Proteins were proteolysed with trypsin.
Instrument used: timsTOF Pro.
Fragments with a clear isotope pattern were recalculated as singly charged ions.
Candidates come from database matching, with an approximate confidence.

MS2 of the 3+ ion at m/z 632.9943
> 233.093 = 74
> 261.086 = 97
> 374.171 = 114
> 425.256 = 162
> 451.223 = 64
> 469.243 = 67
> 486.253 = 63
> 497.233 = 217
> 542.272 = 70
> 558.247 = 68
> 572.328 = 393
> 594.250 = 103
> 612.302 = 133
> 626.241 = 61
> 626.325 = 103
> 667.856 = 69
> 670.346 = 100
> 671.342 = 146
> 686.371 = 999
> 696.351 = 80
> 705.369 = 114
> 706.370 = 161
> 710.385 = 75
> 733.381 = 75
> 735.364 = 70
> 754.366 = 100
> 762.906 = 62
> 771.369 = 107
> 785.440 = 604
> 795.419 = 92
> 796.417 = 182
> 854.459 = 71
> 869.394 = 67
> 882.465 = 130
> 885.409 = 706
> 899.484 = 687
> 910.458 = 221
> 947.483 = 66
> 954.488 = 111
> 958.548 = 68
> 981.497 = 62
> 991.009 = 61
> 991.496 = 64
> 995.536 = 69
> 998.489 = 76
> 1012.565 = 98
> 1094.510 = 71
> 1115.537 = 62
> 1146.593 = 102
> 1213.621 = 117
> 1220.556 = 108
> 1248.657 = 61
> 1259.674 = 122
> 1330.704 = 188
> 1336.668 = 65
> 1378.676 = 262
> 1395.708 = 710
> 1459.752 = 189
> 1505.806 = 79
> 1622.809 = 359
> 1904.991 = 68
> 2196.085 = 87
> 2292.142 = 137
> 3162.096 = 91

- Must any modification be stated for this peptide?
  No, there is none to report.

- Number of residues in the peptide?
  Length: 16 residues.

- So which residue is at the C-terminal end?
  R, arginine.

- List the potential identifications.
  MELKPGDNLNVNFHLR
Estimated probability: 99%

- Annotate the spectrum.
  425.256 (y3) | 572.328 (y4) | 686.371 (y5) | 785.440 (y6) | 899.484 (y7) | 1012.565 (y8) | 1395.708 (y12) | 261.086 (b2) | 374.171 (b3) | 771.369 (b7) | 885.409 (b8) | 998.489 (b9) | 882.465 (y7-17) | 995.536 (y8-17) | 1378.676 (y12-17) | 1505.806 (y13-18) | 233.093 (a2) | 497.233 (int PGDNL)

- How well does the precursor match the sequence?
  Calculation gives m/z 632.9965, hence an error of -3.4 ppm.